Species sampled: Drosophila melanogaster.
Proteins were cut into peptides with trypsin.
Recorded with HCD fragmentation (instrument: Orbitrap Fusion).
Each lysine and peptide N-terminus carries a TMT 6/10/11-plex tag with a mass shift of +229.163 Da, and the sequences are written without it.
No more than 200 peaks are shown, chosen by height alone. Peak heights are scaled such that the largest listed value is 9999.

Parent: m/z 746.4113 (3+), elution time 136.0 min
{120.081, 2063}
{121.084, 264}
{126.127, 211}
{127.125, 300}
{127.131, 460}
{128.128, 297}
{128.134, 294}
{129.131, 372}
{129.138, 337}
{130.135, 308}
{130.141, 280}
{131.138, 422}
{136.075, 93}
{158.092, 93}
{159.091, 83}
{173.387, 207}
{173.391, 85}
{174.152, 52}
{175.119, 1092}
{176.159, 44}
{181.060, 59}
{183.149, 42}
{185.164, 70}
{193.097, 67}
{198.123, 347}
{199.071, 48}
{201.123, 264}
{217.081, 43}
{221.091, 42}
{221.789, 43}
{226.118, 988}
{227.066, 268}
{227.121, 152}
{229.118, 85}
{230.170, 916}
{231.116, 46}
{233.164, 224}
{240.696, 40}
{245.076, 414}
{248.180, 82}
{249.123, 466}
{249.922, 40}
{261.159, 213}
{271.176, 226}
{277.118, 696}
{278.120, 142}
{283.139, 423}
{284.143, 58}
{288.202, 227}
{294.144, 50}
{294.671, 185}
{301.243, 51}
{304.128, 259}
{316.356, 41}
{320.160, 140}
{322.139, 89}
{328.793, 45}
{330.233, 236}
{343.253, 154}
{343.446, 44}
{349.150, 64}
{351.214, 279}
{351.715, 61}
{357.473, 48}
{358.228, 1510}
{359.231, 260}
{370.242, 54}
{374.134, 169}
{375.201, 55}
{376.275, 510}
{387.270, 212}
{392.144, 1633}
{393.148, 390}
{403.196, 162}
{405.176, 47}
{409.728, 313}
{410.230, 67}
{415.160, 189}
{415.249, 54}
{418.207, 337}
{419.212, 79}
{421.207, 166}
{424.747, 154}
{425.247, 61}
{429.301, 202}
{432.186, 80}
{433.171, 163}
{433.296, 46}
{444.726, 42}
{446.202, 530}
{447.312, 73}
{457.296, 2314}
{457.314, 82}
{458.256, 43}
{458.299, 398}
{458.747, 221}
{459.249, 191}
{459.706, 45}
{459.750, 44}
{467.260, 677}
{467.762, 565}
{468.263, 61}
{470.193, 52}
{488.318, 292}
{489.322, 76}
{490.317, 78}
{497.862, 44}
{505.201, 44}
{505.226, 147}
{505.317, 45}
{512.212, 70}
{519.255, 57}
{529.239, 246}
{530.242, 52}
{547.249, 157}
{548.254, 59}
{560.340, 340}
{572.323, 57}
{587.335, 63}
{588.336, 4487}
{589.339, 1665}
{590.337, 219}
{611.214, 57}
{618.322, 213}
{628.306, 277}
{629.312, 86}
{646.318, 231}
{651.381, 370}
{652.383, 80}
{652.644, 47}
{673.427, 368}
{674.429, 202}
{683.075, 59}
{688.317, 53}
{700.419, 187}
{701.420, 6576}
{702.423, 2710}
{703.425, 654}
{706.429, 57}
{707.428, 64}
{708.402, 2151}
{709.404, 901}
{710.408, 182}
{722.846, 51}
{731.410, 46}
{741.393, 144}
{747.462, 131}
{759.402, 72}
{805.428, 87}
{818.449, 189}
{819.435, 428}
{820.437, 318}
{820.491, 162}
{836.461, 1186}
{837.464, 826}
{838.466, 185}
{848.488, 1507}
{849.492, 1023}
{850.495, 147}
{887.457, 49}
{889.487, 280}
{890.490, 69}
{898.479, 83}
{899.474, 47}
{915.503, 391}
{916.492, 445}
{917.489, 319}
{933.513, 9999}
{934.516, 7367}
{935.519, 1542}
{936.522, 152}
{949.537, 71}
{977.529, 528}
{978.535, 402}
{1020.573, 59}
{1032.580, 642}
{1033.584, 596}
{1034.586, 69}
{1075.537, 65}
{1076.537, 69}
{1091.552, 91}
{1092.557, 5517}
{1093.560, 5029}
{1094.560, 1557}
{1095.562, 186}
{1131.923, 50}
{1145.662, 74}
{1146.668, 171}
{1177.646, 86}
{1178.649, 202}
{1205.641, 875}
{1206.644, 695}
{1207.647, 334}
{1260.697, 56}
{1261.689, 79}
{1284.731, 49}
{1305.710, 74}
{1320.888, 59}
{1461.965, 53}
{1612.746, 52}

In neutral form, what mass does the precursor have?
2236.212 Da, from (m/z − 1.00728) × 3.

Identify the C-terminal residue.
Arginine (R)

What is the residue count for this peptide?
Residue count: 17.

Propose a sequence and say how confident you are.
#1 QVMIFEDLVPQGYTVIR, very high

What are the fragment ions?
y1 +R at 175.119 | y2 +I at 288.202 | y3 +V at 387.270 | y4 +T at 488.318 | y5 +Y at 651.381 | y6 +G at 708.402 | y7 +Q at 836.461 | y8 +P at 933.513 | y8(2+) at 467.260 | y9 +V at 1032.580 | y10 +L at 1145.662 | y11 +D at 1260.697 | b1 +Q at 358.228 | b2 +V at 457.296 | b3 +M at 588.336 | b4 +I at 701.420 | b5 +F at 848.488 | b6 +E at 977.529 | b7 +D at 1092.557 | b8 +L at 1205.641 | y1-NH3 at 158.092 | y2-NH3 at 271.176 | y3-NH3 at 370.242 | y7-H2O at 818.449 | y7-NH3 at 819.435 | y7-H2O(2+) at 409.728 | y8-H2O at 915.503 | y8-NH3 at 916.492 | y8-H2O(2+) at 458.256 | y8-NH3(2+) at 458.747 | b7-NH3 at 1075.537 | a1 at 330.233 | a2 at 429.301 | a3 at 560.340 | a4 at 673.427 | a5 at 820.491 | a6 at 949.537 | a8 at 1177.646 | internal GY-CO at 193.097 | internal PQ-CO at 198.123 | internal TV at 201.123 | internal ED-CO at 217.081 | internal GY at 221.091 | internal PQ at 226.118 | internal ED-H2O at 227.066 | internal DL at 229.118 | internal VM at 231.116 | internal IF-CO at 233.164 | internal ED at 245.076 | internal FE-CO at 249.123 | internal IF at 261.159 | internal FE at 277.118 | internal PQG at 283.139 | internal GYT-H2O at 304.128 | internal GYT at 322.139 | internal QGY at 349.150 | internal FED-H2O at 374.134 | internal FED at 392.144 | internal GYTV at 421.207 | internal PQGY at 446.202 | internal IFED at 505.226 | internal PQGYT at 547.249 | internal PQGYTV at 646.318 | imm. F at 120.081 | imm. Y at 136.075 | tag ion at 230.170 | tag reporter at 126.127 | tag reporter at 127.125 | tag reporter at 127.131 | tag reporter at 128.128 | tag reporter at 128.134 | tag reporter at 129.131 | tag reporter at 129.138 | tag reporter at 130.135 | tag reporter at 130.141 | tag reporter at 131.138 | imm. F 13C at 121.084 | internal PQ 13C at 227.121 | internal FE 13C at 278.120 | internal PQG 13C at 284.143 | b1 13C at 359.231 | internal FED 13C at 393.148 | y7-H2O(2+) 13C at 410.230 | b2 13C at 458.299 | y8-NH3(2+) 13C at 459.249 | y8-NH3(2+) 13C2 at 459.750 | y8(2+) 13C at 467.762 | y8(2+) 13C2 at 468.263 | y4 13C at 489.322 | internal PQGYT 13C at 548.254 | b3 13C at 589.339 | y5 13C at 652.383 | a4 13C at 674.429 | b4 13C at 702.423 | b4 13C2 at 703.425 | y6 13C at 709.404 | y6 13C2 at 710.408 | y7-NH3 13C at 820.437 | y7 13C at 837.464 | y7 13C2 at 838.466 | b5 13C at 849.492 | b5 13C2 at 850.495 | y8-NH3 13C at 917.489 | y8 13C at 934.516 | y8 13C2 at 935.519 | y8 13C3 at 936.522 | b6 13C at 978.535 | y9 13C at 1033.584 | y9 13C2 at 1034.586 | b7-NH3 13C at 1076.537 | b7 13C at 1093.560 | b7 13C2 at 1094.560 | b7 13C3 at 1095.562 | b8 13C at 1206.644 | b8 13C2 at 1207.647

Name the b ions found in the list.
b1, b2, b3, b4, b5, b6, b7 and b8.

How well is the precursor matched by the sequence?
The m/z calculates to 746.4116, so the error is -0.4 ppm.

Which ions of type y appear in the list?
y1, y2, y3, y4, y5, y6, y7, y8, y9, y10 and y11.